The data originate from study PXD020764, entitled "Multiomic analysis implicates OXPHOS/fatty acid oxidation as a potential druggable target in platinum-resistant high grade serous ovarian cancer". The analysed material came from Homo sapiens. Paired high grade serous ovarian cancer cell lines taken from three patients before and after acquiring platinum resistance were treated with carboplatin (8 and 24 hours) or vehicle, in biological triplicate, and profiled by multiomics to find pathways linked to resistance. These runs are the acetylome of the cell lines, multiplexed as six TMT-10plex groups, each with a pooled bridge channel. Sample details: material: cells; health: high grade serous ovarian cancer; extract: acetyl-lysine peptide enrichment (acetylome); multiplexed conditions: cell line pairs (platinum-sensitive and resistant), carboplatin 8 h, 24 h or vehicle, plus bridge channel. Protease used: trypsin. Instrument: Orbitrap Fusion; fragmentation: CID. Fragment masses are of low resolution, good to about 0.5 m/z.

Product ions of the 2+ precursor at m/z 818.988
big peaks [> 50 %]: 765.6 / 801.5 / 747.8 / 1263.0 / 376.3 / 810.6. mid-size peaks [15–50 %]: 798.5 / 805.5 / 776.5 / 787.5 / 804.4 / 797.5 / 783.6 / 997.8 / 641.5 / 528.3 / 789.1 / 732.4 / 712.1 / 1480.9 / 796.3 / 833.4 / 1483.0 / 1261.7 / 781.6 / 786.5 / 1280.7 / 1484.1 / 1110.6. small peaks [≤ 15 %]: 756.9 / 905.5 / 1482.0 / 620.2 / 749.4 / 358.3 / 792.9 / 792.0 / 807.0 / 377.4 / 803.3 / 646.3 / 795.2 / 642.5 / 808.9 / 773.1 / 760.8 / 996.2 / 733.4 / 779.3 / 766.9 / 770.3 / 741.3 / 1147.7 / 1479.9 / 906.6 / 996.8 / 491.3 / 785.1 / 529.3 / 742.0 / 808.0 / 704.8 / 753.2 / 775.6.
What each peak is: 376.3 = y1+ +K[TMT6plex], 491.3 = y2+ +D, 732.4 = y4+ +LQ, 833.4 = y5+ +T, 528.3 = b2+ +[TMT6plex]-QK[Acetyl], 641.5 = b3+ +L, 804.4 = b4+ +Y, 905.5 = b5+ +T, 1261.7 = b8+ +LQD, 786.5 = b4-H2O+, 787.5 = b4-NH3+, 776.5 = a4+, 358.3 = b1+ or y1-H2O+, 377.4 = y1+ isotope, 529.3 = b2+ isotope, 642.5 = b3+ isotope, 733.4 = y4+ isotope, 906.6 = b5+ isotope
Peptide call: [TMT6plex]-QK[Acetyl]LYTLQDK[TMT6plex] (99%)
Modifications: a TMT 6/10/11-plex tag on the N-terminus, acetylation on K2 and a TMT 6/10/11-plex tag on K9
Molecular formula: C69[13C]8H127N15[15N]2O21
Matched intensity: 26%
Cleavages seen: 6 of 8
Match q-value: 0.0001
Residues whose order the peaks leave open: Q1-K2, L6-Q7